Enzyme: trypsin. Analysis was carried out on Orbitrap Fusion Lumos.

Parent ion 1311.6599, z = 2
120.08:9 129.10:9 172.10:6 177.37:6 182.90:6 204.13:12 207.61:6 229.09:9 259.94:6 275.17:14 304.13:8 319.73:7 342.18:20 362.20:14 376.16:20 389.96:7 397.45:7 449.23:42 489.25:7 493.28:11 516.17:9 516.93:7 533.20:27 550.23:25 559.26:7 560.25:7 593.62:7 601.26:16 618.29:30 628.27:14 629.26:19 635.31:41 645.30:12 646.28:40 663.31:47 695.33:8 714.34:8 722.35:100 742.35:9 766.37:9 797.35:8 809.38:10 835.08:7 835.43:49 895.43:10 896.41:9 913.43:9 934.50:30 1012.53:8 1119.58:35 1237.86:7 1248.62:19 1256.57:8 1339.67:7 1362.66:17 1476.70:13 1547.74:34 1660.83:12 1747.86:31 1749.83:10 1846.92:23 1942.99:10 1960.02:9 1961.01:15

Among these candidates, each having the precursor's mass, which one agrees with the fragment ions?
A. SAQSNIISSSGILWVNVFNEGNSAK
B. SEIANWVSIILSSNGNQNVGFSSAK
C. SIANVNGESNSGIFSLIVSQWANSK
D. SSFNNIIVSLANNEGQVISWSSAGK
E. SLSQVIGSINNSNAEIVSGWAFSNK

Result: D, SSFNNIIVSLANNEGQVISWSSAGK. Matched b and y ions by option: 0 for A, 0 for B, 0 for C, 19 for D and 2 for E.

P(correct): 99%
Fragment annotation: y2 = 204.13 | y3 = 275.17 | y4 = 362.20 | y5 = 449.23 | y6 = 635.31 | y7 = 722.35 | y8 = 835.43 | y9 = 934.50 | y11 = 1119.58 | y12 = 1248.62 | y13 = 1362.66 | y14 = 1476.70 | y15 = 1547.74 | y16 = 1660.83 | y17 = 1747.86 | y18 = 1846.92 | y19 = 1960.02 | b5 = 550.23 | b6 = 663.31 | y1-H2O = 129.10 | y6-NH3 = 618.29 | y19-NH3 = 1942.99 | b3-H2O = 304.13 | b5-NH3 = 533.20 | b6-H2O = 645.30 | b6-NH3 = 646.28 | NN internal = 229.09 | NNI internal = 342.18 | FNN internal = 376.16 | imm F = 120.08 | y19 M+1 = 1961.01